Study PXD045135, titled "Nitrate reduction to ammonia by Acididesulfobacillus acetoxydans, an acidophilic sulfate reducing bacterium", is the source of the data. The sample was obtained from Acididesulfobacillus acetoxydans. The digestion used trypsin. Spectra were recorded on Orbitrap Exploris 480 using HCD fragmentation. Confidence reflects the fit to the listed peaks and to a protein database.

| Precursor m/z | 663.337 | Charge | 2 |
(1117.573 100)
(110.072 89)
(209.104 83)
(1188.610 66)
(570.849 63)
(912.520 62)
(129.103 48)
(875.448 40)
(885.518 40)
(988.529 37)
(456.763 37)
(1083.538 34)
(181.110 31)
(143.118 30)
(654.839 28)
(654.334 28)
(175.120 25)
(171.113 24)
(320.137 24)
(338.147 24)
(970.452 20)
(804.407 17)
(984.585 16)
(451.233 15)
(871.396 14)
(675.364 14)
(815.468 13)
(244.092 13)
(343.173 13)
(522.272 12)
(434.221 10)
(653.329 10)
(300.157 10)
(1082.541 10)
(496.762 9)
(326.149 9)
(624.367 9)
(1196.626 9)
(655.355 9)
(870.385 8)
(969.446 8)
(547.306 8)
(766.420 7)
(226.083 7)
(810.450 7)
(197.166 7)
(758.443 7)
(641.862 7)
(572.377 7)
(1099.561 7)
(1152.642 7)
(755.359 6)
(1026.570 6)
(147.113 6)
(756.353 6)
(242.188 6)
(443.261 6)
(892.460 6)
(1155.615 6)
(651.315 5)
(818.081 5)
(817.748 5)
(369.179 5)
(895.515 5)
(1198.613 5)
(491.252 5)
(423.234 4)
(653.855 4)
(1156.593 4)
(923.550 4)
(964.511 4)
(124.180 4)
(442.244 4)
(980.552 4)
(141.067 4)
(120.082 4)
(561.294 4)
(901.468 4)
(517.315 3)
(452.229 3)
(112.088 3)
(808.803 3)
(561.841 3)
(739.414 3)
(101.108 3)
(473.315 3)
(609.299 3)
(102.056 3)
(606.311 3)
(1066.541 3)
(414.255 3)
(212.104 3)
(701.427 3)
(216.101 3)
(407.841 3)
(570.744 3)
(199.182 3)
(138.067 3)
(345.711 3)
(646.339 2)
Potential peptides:
- HAELAEQLGMAR	99%
Modifications: none; Molecular formula: C55H92N18O18S; Theoretical neutral mass: 1324.6558 Da; Matched intensity: 51%; Measured neutral mass: 1324.659 Da; Order taken from the database: G9-A11
Peak assignments:
  102.056 imm E
  110.072 imm H
  112.088 imm R-17
  143.118 internal LG-28
  171.113 internal LG
  175.120 y1
  181.110 a2
  209.104 b2
  320.137 b3-18
  338.147 b3
  434.221 y4
  451.233 b4
  522.272 b5
  547.306 y5
  651.315 b6
  654.334 precursor-18^2
  654.839 precursor-18^2 M+1
  675.364 y6
  804.407 y7
  875.448 y8
  892.460 b8
  988.529 y9
  1099.561 y10-18
  1117.573 y10
  1188.610 y11
Apparently also in the isolation window: ADRVPSLALGTAR/2 at m/z 663.88, with b3 343.173, b4 442.244, y5 517.315, b7 739.414, b8 810.450, y9 885.518, b10 980.552, y10 984.585, b12 1152.642